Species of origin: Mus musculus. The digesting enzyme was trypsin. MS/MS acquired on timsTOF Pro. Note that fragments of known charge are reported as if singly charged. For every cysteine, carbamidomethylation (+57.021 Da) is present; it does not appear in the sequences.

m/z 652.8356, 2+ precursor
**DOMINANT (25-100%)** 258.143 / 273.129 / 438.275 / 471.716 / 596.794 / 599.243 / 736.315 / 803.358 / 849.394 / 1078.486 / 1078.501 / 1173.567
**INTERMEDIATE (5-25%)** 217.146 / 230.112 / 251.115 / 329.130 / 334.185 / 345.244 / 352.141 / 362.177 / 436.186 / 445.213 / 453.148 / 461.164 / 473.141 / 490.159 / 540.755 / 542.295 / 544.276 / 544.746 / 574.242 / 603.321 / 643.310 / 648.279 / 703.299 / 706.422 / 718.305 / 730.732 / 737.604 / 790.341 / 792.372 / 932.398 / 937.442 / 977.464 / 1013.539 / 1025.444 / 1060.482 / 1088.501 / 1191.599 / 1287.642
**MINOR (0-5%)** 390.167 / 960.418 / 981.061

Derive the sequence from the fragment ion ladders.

With m/z 652.8356 and charge 2+, the precursor has a neutral mass of 1303.657 Da.

y ions read from the C-terminal end; the starting point is water plus a proton (19.018):
y 436.186: +417.168 = residues not identified by this step
y 599.243: +163.057 = Y
y 736.315: +137.072 = H
y 849.394: +113.079 = L/I
y 977.464: +128.070 = Q
y 1078.501: +101.037 = T
y 1191.599: +113.098 = L/I
Taking the last y ion from MH+ leaves 113.06 = L/I

What the steps support is LLTQLHY<417.168>; they leave the rest open. L = Leu or Ile.

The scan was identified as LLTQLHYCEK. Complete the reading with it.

417.168: C[+57.0215]EK, 417.168 by calculation
The whole peptide comes to 1303.659 Da, against 1303.657 measured.

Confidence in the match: confident
Peak annotations:
m/z 436.186: y3
m/z 599.243: y4
m/z 736.315: y5
m/z 849.394: y6
m/z 977.464: y7
m/z 1078.501: y8
m/z 1191.599: y9
m/z 706.422: b6
m/z 258.143: y2-H2O
m/z 718.305: y5-H2O
m/z 960.418: y7-NH3
m/z 1060.482: y8-H2O
m/z 1173.567: y9-H2O
m/z 438.275: b4-H2O
m/z 230.112: internal-TQ
m/z 453.148: internal-YCE
m/z 461.164: internal-HYC
m/z 574.242: internal-LHYC